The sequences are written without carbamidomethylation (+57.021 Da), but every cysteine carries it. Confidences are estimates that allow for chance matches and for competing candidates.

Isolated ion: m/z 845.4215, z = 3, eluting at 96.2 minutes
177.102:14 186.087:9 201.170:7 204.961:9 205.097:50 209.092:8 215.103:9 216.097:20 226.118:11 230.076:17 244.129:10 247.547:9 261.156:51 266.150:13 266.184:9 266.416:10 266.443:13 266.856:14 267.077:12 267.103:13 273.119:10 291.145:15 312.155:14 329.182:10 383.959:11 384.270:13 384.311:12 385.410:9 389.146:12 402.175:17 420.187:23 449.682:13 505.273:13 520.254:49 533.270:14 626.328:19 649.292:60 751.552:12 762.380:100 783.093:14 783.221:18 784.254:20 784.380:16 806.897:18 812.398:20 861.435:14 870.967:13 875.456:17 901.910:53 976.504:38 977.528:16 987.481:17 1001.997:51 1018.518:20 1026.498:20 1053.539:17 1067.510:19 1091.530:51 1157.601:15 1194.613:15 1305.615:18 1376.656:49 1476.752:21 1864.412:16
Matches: {"FGSQIFIEHVADVDTLLECVNK": "confident, 99%"}
Molecular formula: C113H176N28O36S | Precursor error: -3.8 ppm | Intensity explained: 49% | Bond coverage: 13 of 21 | From protein: DNA repair protein XRCC3 (XRCC3, O43542) | Species: Homo sapiens
Peak identities:
177.102,a2
205.097,b2
216.097,internal SQ
244.129,y2-NH3
261.156,y2
273.119,internal GSQ
329.182,internal SQI
389.146,internal ECV
402.175,b4-H2O
420.187,b4
505.273,a5
520.254,y4
533.270,b5
649.292,y5
762.380,y6
806.897,y14^2
875.456,y7
976.504,y8
1091.530,y9
1305.615,y11
1376.656,y12

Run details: The sample analysed here came from Homo sapiens. The sample: material: cells; genotype: EGFR Y998A; extract: EGFR immunoprecipitate; method: AP-MS, Q Exactive. Proteins were digested with trypsin. Fragmentation was carried out by HCD.